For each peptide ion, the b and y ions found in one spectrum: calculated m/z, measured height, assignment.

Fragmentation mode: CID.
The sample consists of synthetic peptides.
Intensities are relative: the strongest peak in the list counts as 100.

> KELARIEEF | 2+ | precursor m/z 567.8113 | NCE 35
1006.52; 100 <y8>
877.48; 89 <y7>
485.27; 80 <b8 2+>
764.39; 27 <y6>
840.49; 27 <b7>
420.75; 16 <b7 2+>
693.36; 11 <y5>
711.45; 10 <b6>
969.54; 9 <b8>
598.37; 8 <b5>
166.09; 6 <y1>
221.64; 6 <b4 2+>
258.14; 6 <b2>
371.23; 6 <b3>
537.26; 5 <y4>
295.13; 3 <y2>
442.27; 3 <b4>
424.17; 2 <y3>
356.23; 1 <b6 2+>

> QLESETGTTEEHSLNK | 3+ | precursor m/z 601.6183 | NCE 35
716.83; 100 <y13 2+>
558.27; 75 <y10 2+>
781.35; 72 <y14 2+>
608.79; 54 <y11 2+>
673.32; 36 <y12 2+>
727.37; 23 <y6>
828.87; 20 <b15 2+>
461.27; 19 <y4>
529.76; 18 <y9 2+>
856.42; 14 <y7>
479.24; 13 <y8 2+>
671.79; 13 <b12 2+>
957.46; 11 <y8>
364.19; 8 <y6 2+>
1058.51; 8 <y9>
299.67; 7 <y5 2+>
261.16; 6 <y2>
242.15; 5 <b2>
374.24; 5 <y3>
428.71; 4 <y7 2+>
371.19; 3 <b3>
837.89; 3 <y15 2+>
587.27; 2 <b5>
688.31; 2 <b6>
1115.53; 2 <y10>
231.14; 1 <y4 2+>
458.22; 1 <b4>
745.34; 1 <b7>
771.85; 1 <b14 2+>

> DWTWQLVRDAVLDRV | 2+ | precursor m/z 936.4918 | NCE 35
878.98; 100 <y14 2+>
1200.58; 29 <b9>
672.40; 24 <y6>
877.95; 21 <b14 2+>
1598.80; 18 <b13>
1085.55; 8 <b8>
1483.77; 6 <b12>
787.43; 5 <y7>
1370.69; 5 <b11>
274.19; 4 <y2>
830.38; 3 <b6>
502.30; 2 <y4>
642.38; 2 <y11 2+>
735.41; 2 <y12 2+>
785.94; 2 <y13 2+>
799.90; 2 <b13 2+>
1271.62; 2 <b10>
601.37; 1 <y5>

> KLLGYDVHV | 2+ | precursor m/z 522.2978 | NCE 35
463.76; 100 <b8 2+>
469.24; 64 <y4>
690.38; 64 <b6>
802.41; 48 <y7>
354.21; 42 <y3>
915.49; 31 <y8>
689.33; 26 <y6>
789.45; 25 <b7>
255.15; 18 <y2>
355.27; 12 <b3>
242.19; 9 <b2>
458.25; 9 <y8 2+>
575.36; 5 <b5>
632.30; 4 <y5>
926.51; 4 <b8>
412.29; 3 <b4>
395.23; 2 <b7 2+>
235.12; 1 <y4 2+>
345.17; 1 <y6 2+>

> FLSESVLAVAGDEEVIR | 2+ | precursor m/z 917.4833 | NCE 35
817.41; 100 <y7>
888.44; 84 <y8>
987.51; 37 <y9>
1058.55; 32 <y10>
1017.56; 25 <b10>
1171.63; 23 <y11>
760.38; 16 <y6>
946.52; 13 <b9>
847.46; 11 <b8>
645.36; 10 <y5>
1659.85; 8 <b16>
787.41; 7 <y15 2+>
1074.58; 7 <b11>
516.31; 6 <y4>
776.42; 6 <b7>
1546.76; 6 <b15>
663.33; 5 <b6>
743.89; 4 <y14 2+>
843.95; 4 <y16 2+>
1270.70; 4 <y12>
288.20; 3 <y2>
387.27; 3 <y3>
635.85; 3 <y12 2+>
1189.61; 3 <b12>
1318.65; 3 <b13>
1357.73; 3 <y13>
1447.70; 3 <b14>
529.78; 2 <y10 2+>
564.27; 2 <b5>
679.37; 2 <y13 2+>
586.32; 1 <y11 2+>
1686.89; 1 <y16>

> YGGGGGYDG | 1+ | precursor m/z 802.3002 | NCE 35
727.27; 100 <b8>
612.24; 35 <b7>
582.22; 24 <y7>
449.18; 15 <b6>
392.16; 9 <b5>
525.19; 7 <y6>
639.24; 7 <y8>
468.17; 5 <y5>
335.14; 4 <b4>
354.13; 2 <y3>
278.11; 1 <b3>

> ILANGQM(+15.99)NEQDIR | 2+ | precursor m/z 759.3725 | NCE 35
646.29; 100 <y11 2+>
288.20; 43 <y2>
610.77; 42 <y10 2+>
1106.49; 36 <y9>
774.37; 33 <y6>
921.41; 32 <y7>
1230.54; 32 <b11>
531.29; 25 <y4>
1220.53; 22 <y10>
403.23; 19 <y3>
660.33; 18 <y5>
1291.57; 17 <y11>
1343.63; 14 <b12>
1049.47; 13 <y8>
702.83; 12 <y12 2+>
987.46; 10 <b9>
1115.52; 8 <b10>
298.21; 6 <b3>
227.18; 5 <b2>
412.26; 5 <b4>
553.75; 5 <y9 2+>
597.34; 5 <b6>
744.37; 5 <b7>
858.41; 5 <b8>
525.24; 3 <y8 2+>
469.28; 2 <b5>

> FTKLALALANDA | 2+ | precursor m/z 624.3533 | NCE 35
579.83; 100 <b11 2+>
858.54; 81 <b8>
574.28; 60 <y6>
674.42; 56 <b6>
745.46; 45 <b7>
929.58; 37 <b9>
390.16; 34 <y4>
503.25; 29 <y5>
319.12; 17 <y3>
561.34; 11 <b5>
758.40; 8 <y8>
550.82; 7 <y11 2+>
373.23; 6 <b7 2+>
687.37; 6 <y7>
1043.62; 6 <b10>
522.32; 5 <b10 2+>
465.29; 3 <b9 2+>
205.08; 2 <y2>
429.78; 2 <b8 2+>
490.30; 2 <b4>
500.30; 2 <y10 2+>
871.49; 2 <y9>
377.22; 1 <b3>

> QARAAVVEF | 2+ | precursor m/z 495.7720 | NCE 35
413.23; 100 <b8 2+>
696.42; 71 <b7>
597.35; 36 <b6>
825.46; 35 <b8>
295.13; 19 <y2>
394.20; 18 <y3>
166.09; 13 <y1>
348.71; 10 <b7 2+>
299.18; 2 <b6 2+>
356.20; 2 <b3>
396.22; 2 <y7 2+>
427.24; 2 <b4>
431.74; 2 <y8 2+>
635.34; 2 <y6>
791.44; 2 <y7>